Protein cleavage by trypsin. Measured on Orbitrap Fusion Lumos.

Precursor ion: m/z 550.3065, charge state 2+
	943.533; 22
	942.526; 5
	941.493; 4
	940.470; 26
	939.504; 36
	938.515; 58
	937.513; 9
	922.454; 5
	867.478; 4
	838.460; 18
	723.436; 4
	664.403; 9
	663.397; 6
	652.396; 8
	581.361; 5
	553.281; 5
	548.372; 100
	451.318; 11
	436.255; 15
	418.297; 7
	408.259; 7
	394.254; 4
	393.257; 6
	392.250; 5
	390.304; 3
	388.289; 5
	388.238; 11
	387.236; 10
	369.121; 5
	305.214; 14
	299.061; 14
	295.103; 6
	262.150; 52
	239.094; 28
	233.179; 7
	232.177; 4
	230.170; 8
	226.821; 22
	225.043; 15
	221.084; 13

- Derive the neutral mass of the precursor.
  Subtract 1.00728 from the m/z and multiply the result by 2: 1098.598 Da.

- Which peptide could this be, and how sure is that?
  (tmtpro)-LYAADSR [0.95]

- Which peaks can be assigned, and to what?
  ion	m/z
y2	262.150
tag ion	305.214
a1	390.304
b1	418.297
b2	581.361
b3	652.396
b4	723.436
b5	838.460

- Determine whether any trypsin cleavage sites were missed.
  No missed sites.

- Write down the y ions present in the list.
  y2.

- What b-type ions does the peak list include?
  b1, b2, b3, b4 and b5.

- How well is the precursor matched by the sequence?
  Compared with the calculated m/z (550.3070), the error amounts to -0.9 ppm.